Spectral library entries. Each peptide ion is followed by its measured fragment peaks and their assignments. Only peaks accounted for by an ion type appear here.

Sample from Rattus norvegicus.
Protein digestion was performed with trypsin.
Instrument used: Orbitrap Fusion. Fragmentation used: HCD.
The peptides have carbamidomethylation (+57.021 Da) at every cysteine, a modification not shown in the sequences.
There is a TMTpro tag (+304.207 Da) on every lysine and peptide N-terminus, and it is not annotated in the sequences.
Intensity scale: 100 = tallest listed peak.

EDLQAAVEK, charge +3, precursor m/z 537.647
305.215 15 cleaved tag
434.258 4 b1
451.321 33 y1
549.285 100 b2
562.353 3 y2-H2O
580.364 37 y2
662.370 43 b3
679.430 10 y3
790.427 21 b4
861.464 6 b5
932.508 3 b6
Estimated probability: 0.99